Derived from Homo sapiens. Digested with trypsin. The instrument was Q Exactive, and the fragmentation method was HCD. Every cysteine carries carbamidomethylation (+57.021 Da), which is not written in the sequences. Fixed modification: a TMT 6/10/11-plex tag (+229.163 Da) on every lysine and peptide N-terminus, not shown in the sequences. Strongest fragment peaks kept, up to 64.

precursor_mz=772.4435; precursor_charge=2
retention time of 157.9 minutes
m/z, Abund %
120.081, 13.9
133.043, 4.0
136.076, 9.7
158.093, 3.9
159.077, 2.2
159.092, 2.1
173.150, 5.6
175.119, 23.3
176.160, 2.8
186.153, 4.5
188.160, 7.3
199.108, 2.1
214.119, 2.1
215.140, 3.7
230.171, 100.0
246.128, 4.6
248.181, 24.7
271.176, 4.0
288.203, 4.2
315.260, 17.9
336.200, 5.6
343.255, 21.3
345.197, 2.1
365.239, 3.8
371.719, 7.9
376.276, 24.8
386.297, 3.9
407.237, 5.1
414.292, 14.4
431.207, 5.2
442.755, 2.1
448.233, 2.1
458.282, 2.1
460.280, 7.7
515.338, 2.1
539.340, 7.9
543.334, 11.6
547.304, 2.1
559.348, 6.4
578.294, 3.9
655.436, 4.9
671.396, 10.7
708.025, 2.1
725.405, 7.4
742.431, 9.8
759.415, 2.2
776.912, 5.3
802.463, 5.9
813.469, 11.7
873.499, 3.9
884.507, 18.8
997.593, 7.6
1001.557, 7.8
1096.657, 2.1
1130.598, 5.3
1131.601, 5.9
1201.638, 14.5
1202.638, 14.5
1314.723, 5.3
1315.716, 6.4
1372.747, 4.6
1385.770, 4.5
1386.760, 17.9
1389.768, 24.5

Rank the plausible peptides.
LAEQAAAIVCLR
Confidence: firm, 99%

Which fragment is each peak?
133.04 Imm-C(cam)
158.09 y1-NH3
175.12 y1
214.12 AAA internal
230.17 whole tag
271.18 y2-NH3
288.20 y2
315.26 a1
343.26 b1
386.30 a2
414.29 b2
431.21 y3-NH3
448.23 y3
515.34 a3
543.33 b3
547.30 y4
671.40 b4
725.41 b5-NH3
742.43 b5
802.46 y7
813.47 b6
873.50 y8
884.51 b7
997.59 b8
1001.56 y9
1096.66 b9
1130.60 y10
1131.60 y10 isotope
1201.64 y11
1202.64 y11 isotope

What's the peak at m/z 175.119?
The peak at m/z 175.119 is y1: the last residue (R), charge 1+.

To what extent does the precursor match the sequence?
The computed m/z is 772.4450; the error is therefore -2.0 ppm.

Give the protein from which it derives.
tRNA-dihydrouridine(20) synthase [NAD(P)+]-like (DUS2, Q9NX74), residues 421 to 432.

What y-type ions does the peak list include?
y1, y2, y3, y4, y7, y8, y9, y10 and y11.